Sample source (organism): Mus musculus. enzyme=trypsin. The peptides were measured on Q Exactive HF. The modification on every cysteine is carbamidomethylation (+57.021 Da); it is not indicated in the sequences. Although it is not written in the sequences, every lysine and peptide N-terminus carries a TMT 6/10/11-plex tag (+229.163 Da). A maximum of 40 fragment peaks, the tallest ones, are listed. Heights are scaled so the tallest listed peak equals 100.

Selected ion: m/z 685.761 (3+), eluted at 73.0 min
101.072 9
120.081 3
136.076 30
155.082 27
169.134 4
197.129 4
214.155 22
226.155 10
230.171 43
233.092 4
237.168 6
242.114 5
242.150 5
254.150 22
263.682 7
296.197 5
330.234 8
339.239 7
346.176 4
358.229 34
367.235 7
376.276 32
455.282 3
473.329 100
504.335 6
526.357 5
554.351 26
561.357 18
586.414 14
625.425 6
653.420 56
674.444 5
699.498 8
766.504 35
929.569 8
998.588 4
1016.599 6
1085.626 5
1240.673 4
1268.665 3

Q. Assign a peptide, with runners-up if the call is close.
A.
1. QPVVIYSSPGVILPK (high)

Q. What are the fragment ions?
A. 473.329 [y2], 653.420 [b4], 230.171 [whole tag], 766.504 [b5], 358.229 [b1], 376.276 [y1], 136.076 [imm Y], 155.082 [PG internal], 554.351 [b3], 254.150 [PGV internal], 586.414 [y3], 101.072 [imm Q], 699.498 [y4], 929.569 [b6], 330.234 [a1], 367.235 [PGVI internal], 1016.599 [b7], 237.168 [y2^2+], 625.425 [a4], 1085.626 [b8-H2O], 242.114 [SPG internal], 296.197 [PVV internal], 526.357 [a3], 169.134 [PV-CO internal], 1240.673 [b10-NH3], 197.129 [PV internal], 998.588 [b7-H2O], 455.282 [b2]

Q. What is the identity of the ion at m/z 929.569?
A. m/z 929.569 represents b6, namely the first 6 residues (QPVVIY), charge 1+.

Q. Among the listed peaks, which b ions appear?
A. b1, b2, b3, b4, b5, b6 and b7.

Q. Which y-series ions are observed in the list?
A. y1, y2, y3 and y4.

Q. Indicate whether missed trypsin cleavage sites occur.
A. Missed cleavages: none.